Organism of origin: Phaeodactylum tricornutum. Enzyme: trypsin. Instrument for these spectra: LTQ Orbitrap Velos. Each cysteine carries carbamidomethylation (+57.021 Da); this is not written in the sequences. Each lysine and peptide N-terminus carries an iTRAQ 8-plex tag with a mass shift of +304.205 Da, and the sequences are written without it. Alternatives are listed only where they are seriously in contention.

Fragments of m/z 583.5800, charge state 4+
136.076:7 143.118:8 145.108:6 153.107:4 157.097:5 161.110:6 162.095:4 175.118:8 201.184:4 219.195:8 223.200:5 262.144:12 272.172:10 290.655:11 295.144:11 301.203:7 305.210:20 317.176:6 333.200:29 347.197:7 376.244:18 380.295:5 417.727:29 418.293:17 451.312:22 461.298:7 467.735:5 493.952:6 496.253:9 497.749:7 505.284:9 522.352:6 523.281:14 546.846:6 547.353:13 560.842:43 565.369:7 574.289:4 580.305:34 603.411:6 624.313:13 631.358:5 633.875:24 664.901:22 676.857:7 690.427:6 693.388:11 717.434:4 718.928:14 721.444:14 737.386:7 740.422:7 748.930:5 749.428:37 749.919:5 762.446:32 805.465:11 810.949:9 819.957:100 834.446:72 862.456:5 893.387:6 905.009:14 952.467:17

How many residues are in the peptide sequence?
It contains 16 residues.

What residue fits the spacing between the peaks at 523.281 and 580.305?
gap=57.024; residue=glycine (G); residue mass=57.021

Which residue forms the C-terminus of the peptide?
Arginine, symbol R.

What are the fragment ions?
819.957 (y12²⁺); 834.446 (y7); 749.428 (b9²⁺); 580.305 (b3); 762.446 (y11²⁺); 417.727 (y7²⁺); 633.875 (y8²⁺); 305.210 (tag ion); 376.244 (b1); 952.467 (b7); 523.281 (b2); 718.928 (y10²⁺); 905.009 (y14²⁺); 624.313 (y5); 693.388 (b4); 810.949 (y12-H2O²⁺); 496.253 (y4); 175.118 (y1); 136.076 (immonium Y); 740.422 (b9-H2O²⁺); 737.386 (y6); 603.411 (internal GLK); 690.427 (y9²⁺)

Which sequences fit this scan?
1) AM[Oxidation]GIDSGLKPLQGTYR, 0.99

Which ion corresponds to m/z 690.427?
Peak m/z 690.427 -> y9²⁺: the last 9 residues (LKPLQGTYR), charge 2+.

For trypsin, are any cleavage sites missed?
Missed sites: 0.

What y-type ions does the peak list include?
y1, y4, y5, y6, y7, y8, y9, y10, y11, y12 and y14.